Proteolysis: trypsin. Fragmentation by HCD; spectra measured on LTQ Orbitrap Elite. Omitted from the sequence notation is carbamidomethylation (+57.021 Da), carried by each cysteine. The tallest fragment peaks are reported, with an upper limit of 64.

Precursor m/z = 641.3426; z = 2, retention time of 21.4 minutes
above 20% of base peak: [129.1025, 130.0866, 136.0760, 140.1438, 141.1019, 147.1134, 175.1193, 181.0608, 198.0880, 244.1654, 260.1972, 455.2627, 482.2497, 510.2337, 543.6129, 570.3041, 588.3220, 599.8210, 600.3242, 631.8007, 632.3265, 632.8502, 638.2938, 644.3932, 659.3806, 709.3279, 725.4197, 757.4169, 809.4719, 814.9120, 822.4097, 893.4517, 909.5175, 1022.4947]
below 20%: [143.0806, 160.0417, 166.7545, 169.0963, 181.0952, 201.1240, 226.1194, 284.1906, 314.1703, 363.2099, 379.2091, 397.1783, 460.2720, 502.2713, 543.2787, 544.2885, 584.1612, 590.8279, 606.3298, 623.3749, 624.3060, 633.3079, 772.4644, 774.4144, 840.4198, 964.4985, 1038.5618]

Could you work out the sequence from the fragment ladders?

For the precursor at m/z 641.3426 in charge state 2+, the neutral mass is 1280.671 Da.

y ladder (C-terminus first), start = water + proton (19.018):
y1 147.1134: +128.0956 = K
y2 260.1972: +113.0838 = L/I
y4 460.2720: +200.0748 = perhaps A + E (order unknown)
y6 644.3932: +184.1212 = perhaps A + L/I (order unknown)
y7 772.4644: +128.0712 = Q
y8 909.5175: +137.0531 = H
y9 1038.5618: +129.0443 = E
From: last y ion; to: whole peptide (MH+); difference: 243.12 = perhaps D + K, or G + W, or R + S (order unknown)

b series | from N-terminus | start H+ (1.007):
b2 143.0806: +142.0733 = tentatively A + A
b 510.2337: +367.1531 = a stretch of undetermined residues
b 638.2938: +128.0601 = Q
b 709.3279: +71.0341 = A
b 822.4097: +113.0818 = L/I
b 893.4517: +71.0420 = A
b 1022.4947: +129.0430 = E
End of the b ladder to MH+ - H2O: 241.17 = perhaps K + L/I (order unknown)

Given the precursor mass, the b ion at 143.0806 and the y ion at 1038.5618 break bonds that are 101.04 apart: T

Reading, N- to C-terminus: [142.0733 Da]TEHQALAELK (unresolved stretches are given as masses). Read L as L or I.

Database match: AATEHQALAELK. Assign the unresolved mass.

AA accounts for the 142.0733 gap (calc. 142.074).
Total: 1280.672 Da calculated, 1280.671 Da from the precursor.

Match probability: 99%
Matched peaks: y1 147.1134 | y2 260.1972 | y4 460.2720 | y6 644.3932 | y7 772.4644 | y8 909.5175 | y8^2+ 455.2627 | y9 1038.5618 | y10^2+ 570.3041 | b2 143.0806 | b5 510.2337 | b6 638.2938 | b7 709.3279 | b8 822.4097 | b9 893.4517 | b10 1022.4947 | y1-H2O 129.1025 | y1-NH3 130.0866 | b3-H2O 226.1194 | internal LAE 314.1703